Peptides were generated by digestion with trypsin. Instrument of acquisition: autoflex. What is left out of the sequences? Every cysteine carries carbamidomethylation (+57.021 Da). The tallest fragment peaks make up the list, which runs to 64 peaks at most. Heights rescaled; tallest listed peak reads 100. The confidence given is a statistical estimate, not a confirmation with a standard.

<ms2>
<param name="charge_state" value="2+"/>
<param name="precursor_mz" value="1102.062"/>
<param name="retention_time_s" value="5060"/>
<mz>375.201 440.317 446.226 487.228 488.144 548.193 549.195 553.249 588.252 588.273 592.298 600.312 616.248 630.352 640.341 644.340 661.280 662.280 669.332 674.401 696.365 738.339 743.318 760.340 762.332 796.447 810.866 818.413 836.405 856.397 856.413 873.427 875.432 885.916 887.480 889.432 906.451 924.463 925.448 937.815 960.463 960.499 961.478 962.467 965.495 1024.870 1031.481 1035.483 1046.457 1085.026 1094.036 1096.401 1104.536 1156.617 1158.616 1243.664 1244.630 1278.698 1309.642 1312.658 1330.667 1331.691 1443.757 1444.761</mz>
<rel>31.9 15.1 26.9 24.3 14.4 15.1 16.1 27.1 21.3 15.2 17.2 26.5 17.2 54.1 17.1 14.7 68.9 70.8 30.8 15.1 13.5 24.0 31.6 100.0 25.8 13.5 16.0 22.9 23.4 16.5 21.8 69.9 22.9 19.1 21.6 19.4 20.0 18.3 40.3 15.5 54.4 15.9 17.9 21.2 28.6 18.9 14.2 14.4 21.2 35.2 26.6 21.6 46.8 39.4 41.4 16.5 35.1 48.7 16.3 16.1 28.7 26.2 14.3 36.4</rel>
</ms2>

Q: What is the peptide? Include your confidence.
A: CLCNLVLSSPVAQMLAAEAR (0.99)

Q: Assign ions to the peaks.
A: 375.201 = y3, 487.228 = internal-CNLV, 548.193 = b4, 630.352 = y6, 661.280 = b5, 743.318 = b6-NH3, 760.340 = b6, 856.413 = b7-NH3, 873.427 = b7, 960.463 = b8, 960.499 = y9, 965.495 = y18^2, 1156.617 = y11, 1243.664 = y12, 1312.658 = y13-H2O, 1330.667 = y13, 1443.757 = y14

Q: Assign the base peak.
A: The signal at m/z 760.340 is annotated b6: the first 6 residues (CLCNLV), charge 1+.

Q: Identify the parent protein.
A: Chaperone Ric-8A (RIC8A, Q9NPQ8), residues 120 to 139.

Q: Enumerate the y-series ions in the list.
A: y3, y6, y9, y11, y12, y13, y14 and y18.

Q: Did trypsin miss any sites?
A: No missed cleavages.